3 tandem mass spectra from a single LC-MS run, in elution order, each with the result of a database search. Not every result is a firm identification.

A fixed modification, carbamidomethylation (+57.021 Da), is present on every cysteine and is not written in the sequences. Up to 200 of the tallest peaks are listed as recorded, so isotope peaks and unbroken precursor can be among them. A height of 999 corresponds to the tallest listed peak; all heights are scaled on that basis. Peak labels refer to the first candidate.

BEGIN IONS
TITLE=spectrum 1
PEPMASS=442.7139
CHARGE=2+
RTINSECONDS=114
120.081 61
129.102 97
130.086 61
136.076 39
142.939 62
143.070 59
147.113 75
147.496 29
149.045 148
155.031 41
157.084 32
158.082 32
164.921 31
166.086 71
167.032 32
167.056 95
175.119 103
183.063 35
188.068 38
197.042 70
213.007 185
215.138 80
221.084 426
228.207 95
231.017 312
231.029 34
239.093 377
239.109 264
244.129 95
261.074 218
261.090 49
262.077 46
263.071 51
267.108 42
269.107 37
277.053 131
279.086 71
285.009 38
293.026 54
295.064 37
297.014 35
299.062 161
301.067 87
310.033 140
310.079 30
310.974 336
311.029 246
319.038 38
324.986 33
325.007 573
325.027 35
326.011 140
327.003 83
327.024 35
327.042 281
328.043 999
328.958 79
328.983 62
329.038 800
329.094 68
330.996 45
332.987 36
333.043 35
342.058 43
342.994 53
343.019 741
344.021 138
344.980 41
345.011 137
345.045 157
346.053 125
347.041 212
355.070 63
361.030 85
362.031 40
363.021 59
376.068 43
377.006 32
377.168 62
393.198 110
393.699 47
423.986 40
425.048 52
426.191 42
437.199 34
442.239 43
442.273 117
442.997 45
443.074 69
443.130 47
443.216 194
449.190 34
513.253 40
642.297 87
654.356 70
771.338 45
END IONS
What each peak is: none
Peptide: unknown

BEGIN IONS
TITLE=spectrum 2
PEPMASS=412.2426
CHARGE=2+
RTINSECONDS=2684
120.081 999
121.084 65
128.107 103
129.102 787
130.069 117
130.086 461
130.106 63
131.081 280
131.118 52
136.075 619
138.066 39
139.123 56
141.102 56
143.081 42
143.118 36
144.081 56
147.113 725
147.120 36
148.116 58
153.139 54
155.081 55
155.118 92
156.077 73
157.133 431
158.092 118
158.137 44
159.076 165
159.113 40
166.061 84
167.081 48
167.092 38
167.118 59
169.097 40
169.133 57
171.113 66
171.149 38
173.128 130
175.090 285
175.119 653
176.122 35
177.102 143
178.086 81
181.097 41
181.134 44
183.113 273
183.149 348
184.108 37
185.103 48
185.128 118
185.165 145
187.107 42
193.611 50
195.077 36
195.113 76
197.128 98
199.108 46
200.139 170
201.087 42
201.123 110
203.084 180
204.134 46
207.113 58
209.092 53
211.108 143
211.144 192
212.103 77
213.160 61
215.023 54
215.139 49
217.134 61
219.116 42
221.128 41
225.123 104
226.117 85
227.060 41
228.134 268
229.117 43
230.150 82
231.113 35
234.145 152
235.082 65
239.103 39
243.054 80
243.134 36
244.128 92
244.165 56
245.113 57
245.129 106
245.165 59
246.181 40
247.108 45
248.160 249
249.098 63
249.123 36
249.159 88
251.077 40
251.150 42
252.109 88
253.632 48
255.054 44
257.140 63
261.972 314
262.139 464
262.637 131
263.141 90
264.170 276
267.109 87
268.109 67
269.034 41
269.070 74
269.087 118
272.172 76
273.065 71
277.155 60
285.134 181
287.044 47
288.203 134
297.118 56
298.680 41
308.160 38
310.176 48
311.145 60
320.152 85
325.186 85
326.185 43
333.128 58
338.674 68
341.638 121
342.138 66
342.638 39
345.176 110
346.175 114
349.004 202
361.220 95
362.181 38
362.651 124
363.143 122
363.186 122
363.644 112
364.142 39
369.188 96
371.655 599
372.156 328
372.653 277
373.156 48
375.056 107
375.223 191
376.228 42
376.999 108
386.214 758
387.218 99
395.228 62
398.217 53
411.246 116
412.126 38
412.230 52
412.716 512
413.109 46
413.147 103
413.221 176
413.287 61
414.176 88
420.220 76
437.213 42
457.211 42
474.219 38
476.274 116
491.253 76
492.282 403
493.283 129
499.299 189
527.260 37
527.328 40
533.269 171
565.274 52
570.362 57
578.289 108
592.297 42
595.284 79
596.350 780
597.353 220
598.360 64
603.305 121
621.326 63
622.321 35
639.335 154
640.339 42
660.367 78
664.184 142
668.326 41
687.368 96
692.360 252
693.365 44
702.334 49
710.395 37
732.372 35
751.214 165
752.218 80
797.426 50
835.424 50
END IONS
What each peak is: none
Peptide: none found

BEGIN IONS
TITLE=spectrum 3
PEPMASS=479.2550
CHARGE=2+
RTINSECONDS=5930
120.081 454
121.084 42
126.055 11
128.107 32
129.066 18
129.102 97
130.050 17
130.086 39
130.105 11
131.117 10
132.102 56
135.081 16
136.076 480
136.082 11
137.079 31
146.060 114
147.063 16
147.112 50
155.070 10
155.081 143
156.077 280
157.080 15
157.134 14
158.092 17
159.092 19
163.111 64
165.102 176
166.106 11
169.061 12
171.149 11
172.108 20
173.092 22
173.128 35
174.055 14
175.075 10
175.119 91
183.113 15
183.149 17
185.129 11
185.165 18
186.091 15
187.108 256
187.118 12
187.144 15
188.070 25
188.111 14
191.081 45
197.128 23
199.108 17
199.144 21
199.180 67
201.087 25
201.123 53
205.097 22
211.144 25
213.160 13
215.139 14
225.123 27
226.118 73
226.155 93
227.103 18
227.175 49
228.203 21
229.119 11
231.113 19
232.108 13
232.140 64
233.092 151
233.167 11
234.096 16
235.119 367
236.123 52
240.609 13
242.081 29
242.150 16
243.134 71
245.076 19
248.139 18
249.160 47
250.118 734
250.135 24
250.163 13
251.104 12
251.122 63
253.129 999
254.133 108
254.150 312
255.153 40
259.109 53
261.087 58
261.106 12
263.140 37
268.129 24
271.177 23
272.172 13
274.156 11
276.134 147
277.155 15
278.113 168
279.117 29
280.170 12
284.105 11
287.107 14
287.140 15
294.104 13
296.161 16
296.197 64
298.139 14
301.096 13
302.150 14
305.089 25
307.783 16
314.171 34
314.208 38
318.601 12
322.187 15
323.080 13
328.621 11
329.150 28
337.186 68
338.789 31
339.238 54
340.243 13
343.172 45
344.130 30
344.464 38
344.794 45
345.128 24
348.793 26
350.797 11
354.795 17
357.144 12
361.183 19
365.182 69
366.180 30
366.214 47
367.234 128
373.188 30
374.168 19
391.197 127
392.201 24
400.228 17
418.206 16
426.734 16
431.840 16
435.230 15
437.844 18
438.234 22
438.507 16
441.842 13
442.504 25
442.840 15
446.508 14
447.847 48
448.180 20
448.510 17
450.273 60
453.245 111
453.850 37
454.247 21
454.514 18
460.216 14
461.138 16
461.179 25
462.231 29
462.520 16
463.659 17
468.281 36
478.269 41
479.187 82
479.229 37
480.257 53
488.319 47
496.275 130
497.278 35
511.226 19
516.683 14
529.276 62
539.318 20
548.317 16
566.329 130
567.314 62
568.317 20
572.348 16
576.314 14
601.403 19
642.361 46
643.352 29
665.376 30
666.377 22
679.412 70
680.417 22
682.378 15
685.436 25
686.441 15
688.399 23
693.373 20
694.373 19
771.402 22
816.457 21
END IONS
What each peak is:
y2 +AP 187.108
y7 682.378
b2 +FQ 276.134
b3 +P 373.188
b5 +GV 529.276
b6 +L 642.361
b7 +E 771.402
y3-H2O 298.139
y6-H2O 567.314
b2-NH3 259.109
a2 248.139
imm. F 120.081
imm. F isotope 121.084
y6-H2O isotope 568.317
Peptide: FQPGVLEAP
P(correct): 45%
Competing matches: none

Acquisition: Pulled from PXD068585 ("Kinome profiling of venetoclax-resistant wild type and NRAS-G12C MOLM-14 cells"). Sample species: Homo sapiens. The study asks how acute myeloid leukemia cells become resistant to venetoclax and gilteritinib, with RAS pathway stimulation as the suspected cause. Kinome profiling by multiplexed kinase inhibitor bead enrichment compared MOLM-14 cells with wild type or G12C-mutant NRAS, either treatment-naive or venetoclax resistant. Conditions of this sample: strain: MOLM-14; material: cells; genotype: NRAS G12C; extract: multiplexed kinase inhibitor bead enrichment. The proteins underwent trypsin digestion. Spectra from Q Exactive HF, fragmentation method HCD.